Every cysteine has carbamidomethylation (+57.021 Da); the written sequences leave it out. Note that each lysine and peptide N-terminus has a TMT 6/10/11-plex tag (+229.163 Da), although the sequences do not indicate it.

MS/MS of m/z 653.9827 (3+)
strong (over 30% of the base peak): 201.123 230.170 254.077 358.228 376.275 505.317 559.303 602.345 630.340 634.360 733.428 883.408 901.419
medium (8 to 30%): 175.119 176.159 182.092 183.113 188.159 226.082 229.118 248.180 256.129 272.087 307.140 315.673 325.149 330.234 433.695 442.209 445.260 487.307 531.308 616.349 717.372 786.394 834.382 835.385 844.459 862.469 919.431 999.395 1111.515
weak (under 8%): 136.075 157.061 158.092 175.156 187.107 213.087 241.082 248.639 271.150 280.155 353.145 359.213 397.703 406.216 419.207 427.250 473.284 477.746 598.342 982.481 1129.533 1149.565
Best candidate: QSNASS[Phospho]DVEVEEK, high, 95%
Elemental formula: C72[13C]8H133N18[15N]2O34P | Theoretical neutral mass: 1958.9240 Da | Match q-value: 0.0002 | Precursor neutral mass: 1958.926 Da | Residues whose order the peaks leave open: S6-D7
Ions assigned: y1 = 376.275; y2 = 505.317; y3 = 634.360; y4 = 733.428; y5 = 862.469; b1 = 358.228; b2 = 445.260; b3 = 559.303; b4 = 630.340; b5 = 717.372; b7 = 999.395; y2-H2O = 487.307; y3-H2O = 616.349; y5-H2O = 844.459; b2-H2O = 427.250; b6-H3PO4 = 786.394; b7-H3PO4 = 901.419; b9-H3PO4 = 1129.533; a1 = 330.234; a3 = 531.308; a4 = 602.345; int(VE-CO) = 201.123; int(VE) = 229.118; tag ion = 230.170

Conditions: The sample analysed here came from Homo sapiens. Experimental condition: strain: KKU-213; material: biliary tract cancer cells; extract: whole proteome. Peptides were produced with trypsin as the protease. Analysis was carried out on Q Exactive.